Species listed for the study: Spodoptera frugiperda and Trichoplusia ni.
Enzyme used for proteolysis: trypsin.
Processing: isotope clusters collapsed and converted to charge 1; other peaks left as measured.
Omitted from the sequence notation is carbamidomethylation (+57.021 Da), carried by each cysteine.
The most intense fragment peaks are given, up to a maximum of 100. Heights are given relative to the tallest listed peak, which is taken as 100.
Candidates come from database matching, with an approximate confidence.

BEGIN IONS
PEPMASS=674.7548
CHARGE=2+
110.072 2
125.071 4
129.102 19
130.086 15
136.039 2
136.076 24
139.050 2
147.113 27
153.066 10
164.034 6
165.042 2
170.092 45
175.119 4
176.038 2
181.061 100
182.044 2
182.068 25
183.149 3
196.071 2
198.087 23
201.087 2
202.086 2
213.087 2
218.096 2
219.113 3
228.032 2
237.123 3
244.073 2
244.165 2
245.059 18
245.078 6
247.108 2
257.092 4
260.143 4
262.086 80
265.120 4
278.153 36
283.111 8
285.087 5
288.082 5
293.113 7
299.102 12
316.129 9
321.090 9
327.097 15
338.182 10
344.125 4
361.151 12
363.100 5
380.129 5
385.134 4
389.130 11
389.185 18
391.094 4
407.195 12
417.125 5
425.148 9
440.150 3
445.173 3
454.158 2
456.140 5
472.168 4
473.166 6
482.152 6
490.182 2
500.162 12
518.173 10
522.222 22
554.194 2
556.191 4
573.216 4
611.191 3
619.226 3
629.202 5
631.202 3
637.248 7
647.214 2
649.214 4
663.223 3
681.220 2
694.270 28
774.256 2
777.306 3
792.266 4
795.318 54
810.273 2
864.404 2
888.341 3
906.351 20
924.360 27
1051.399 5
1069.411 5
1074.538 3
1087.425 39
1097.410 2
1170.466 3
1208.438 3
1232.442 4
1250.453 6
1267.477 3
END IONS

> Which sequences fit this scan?
1) NM(+15.99)YETGDDEMK	99%

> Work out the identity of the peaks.
y1	147.11
y2	278.15
y3	407.20
y4	522.22
y5	637.25
y6	694.27
y7	795.32
y8	924.36
y9	1087.43
b2	262.09
b3	425.15
b4	554.19
y1-H2O	129.10
y1-NH3	130.09
y2-H2O	260.14
y3-H2O	389.19
y7-H2O	777.31
y8-H2O	906.35
y9-H2O	1069.41
y10-CH4SO	1170.47
b2-CH4SO	198.09
b2-H2O	244.07
b2-NH3	245.06
b3-CH4SO	361.15
int. DE	245.08
int. YE-CO	265.12
int. GDD	288.08
int. YE	293.11
int. TGDD	389.13
int. GDDE	417.13
int. M(+15.99)YE	440.15
Imm-Y	136.08